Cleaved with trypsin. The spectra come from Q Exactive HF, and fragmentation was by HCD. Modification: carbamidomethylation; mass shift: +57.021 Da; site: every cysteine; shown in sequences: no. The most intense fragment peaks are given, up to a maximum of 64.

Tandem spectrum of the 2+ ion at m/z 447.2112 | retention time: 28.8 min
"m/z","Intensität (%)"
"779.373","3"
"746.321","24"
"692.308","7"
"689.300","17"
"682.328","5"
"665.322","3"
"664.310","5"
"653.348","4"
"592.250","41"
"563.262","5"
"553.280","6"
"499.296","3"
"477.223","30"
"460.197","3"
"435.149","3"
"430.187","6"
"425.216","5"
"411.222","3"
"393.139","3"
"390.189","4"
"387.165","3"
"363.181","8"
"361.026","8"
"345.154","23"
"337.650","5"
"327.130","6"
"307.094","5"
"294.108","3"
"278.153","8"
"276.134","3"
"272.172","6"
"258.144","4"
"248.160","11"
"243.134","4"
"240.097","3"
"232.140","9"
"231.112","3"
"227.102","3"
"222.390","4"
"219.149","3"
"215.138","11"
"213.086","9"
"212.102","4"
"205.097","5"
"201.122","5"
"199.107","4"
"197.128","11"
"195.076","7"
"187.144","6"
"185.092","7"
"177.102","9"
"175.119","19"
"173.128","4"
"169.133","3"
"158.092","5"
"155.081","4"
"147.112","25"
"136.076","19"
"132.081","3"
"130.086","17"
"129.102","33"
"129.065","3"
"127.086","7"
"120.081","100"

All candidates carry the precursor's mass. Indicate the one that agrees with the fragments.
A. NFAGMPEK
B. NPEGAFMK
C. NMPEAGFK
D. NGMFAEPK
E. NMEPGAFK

B fits best. The counts of b and y ions that match are 3 for A, 8 for B, 3 for C, 3 for D and 3 for E.

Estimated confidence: 0.99
Matched peaks: 120.08 is imm F; 129.10 is y1-18; 130.09 is y1-17; 147.11 is y1; 195.08 is b2-17; 212.10 is b2; 276.13 is internal GAF; 278.15 is y2; 390.19 is y7^2+; 425.22 is y3; 553.28 is y5; 664.31 is y6-18; 682.33 is y6; 779.37 is y7
Likely also present: FGPDNMGR (2+), giving 175.12 is y1; 205.10 is b2; 232.14 is y2; 363.18 is y3; 477.22 is y4; 592.25 is y5; 689.30 is y6; 746.32 is y7